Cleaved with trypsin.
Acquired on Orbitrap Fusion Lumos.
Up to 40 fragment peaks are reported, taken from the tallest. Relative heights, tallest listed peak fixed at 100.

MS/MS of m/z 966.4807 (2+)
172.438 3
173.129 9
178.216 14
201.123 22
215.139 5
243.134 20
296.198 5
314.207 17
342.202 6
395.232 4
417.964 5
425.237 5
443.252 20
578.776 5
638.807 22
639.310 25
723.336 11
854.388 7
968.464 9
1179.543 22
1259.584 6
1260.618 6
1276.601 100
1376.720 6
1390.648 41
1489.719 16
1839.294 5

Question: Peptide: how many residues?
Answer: Number of residues: 17.

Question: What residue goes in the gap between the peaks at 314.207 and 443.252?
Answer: The separation is 129.045, consistent with glutamate (E) at residue mass 129.043.

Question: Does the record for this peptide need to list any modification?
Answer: Yes, specifically carbamidomethylation on C13.

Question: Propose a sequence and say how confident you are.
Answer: SLLEVNPPDLMSC(cam)LTSR (prob. 99%)

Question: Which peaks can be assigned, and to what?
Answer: 1276.601 -> y11; 1390.648 -> y12; 639.310 -> y11^2 M+1; 638.807 -> y11^2; 1179.543 -> y10; 201.123 -> b2; 443.252 -> b4; 243.134 -> internal-LE; 314.207 -> b3; 1489.719 -> y13; 723.336 -> y6; 173.129 -> a2; 854.388 -> y7; 1259.584 -> y11-17; 342.202 -> internal-LEV; 425.237 -> b4-18; 215.139 -> internal-LT; 296.198 -> b3-18

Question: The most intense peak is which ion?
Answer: The identity of the m/z 1276.601 peak is y11: the last 11 residues (PPDLMSCLTSR), charge 1+.

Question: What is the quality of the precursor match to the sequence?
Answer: The error is -1.2 ppm relative to the theoretical m/z of 966.4819.